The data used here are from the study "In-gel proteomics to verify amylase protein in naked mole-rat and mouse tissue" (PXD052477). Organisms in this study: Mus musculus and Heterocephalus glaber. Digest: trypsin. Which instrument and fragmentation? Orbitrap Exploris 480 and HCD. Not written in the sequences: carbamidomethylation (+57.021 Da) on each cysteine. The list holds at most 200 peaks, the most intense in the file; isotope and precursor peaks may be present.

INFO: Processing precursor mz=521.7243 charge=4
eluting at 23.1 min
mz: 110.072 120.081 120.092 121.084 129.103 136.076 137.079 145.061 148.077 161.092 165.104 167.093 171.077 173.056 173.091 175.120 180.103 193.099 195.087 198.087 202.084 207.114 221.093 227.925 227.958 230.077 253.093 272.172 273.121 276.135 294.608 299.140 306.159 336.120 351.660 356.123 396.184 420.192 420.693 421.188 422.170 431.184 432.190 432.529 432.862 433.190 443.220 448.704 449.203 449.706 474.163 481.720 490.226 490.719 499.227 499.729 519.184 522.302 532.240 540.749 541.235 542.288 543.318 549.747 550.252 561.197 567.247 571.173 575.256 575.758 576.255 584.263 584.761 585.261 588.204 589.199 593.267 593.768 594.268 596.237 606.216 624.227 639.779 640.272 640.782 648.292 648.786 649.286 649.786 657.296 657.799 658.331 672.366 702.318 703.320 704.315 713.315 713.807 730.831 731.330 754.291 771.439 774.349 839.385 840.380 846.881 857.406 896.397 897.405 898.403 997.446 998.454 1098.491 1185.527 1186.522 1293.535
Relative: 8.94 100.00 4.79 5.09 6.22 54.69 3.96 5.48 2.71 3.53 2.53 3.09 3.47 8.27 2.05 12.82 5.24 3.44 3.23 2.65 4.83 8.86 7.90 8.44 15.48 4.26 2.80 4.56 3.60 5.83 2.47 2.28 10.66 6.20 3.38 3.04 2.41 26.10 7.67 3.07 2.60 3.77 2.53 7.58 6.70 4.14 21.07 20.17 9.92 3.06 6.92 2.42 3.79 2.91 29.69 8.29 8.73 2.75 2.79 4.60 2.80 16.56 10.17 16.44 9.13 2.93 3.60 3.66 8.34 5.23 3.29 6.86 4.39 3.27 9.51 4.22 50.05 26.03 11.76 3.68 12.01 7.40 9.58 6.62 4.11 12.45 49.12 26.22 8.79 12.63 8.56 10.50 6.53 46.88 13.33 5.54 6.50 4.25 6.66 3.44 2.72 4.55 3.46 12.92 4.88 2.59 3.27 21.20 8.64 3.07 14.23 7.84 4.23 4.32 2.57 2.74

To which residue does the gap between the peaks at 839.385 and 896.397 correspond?
The step is 57.012; glycine (G) has residue mass 57.021 and matches it.

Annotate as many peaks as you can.
175.12 -> y1, 306.16 -> y2, 443.22 -> y3, 542.29 -> y4, 702.32 -> y5, 351.66 -> y5++, 839.39 -> y6, 420.19 -> y6++, 896.40 -> y7, 448.70 -> y7++, 997.45 -> y8, 499.23 -> y8++, 1098.49 -> y9, 549.75 -> y9++, 1185.53 -> y10, 593.27 -> y10++, 657.30 -> y11++, 730.83 -> y12++, 774.35 -> y13++, 221.09 -> b2, 336.12 -> b3, 624.23 -> b7, 490.23 -> y8-H2O++, 490.72 -> y8-NH3++, 540.75 -> y9-H2O++, 541.24 -> y9-NH3++, 584.26 -> y10-H2O++, 648.29 -> y11-H2O++, 648.79 -> y11-NH3++, 519.18 -> b6-H2O, 606.22 -> b7-H2O, 193.10 -> a2, 145.06 -> int. GS, 167.09 -> int. GH-CO, 173.06 -> int. GD, 195.09 -> int. GH, 202.08 -> int. GGS, 230.08 -> int. GDG, 276.14 -> int. FQ, 110.07 -> Imm-H, 120.08 -> Imm-F, 136.08 -> Imm-Y, 121.08 -> Imm-F iso1, 137.08 -> Imm-Y iso1, 420.69 -> y6++ iso1, 449.20 -> y7++ iso1, 449.71 -> y7++ iso2, 499.73 -> y8++ iso1, 550.25 -> y9++ iso1, 584.76 -> y10-H2O++ iso1, 585.26 -> y10-H2O++ iso2, 593.77 -> y10++ iso1, 594.27 -> y10++ iso2, 649.29 -> y11-NH3++ iso1, 649.79 -> y11-NH3++ iso2, 657.80 -> y11++ iso1, 703.32 -> y5 iso1, 731.33 -> y12++ iso1, 897.41 -> y7 iso1, 898.40 -> y7 iso2, 998.45 -> y8 iso1, 1186.52 -> y10 iso1

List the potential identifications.
YGDGGSSFQSTTGHCVHMR
Probability: 99%

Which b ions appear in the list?
b2, b3 and b7.

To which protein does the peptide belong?
Heterogeneous nuclear ribonucleoprotein H2 (Hnrnph2, P70333, Mus musculus), residues 276 to 294 (other genes whose proteins hold it: 2).

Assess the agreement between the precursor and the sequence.
The theoretical m/z is 521.7232, which gives an error of +2.2 ppm.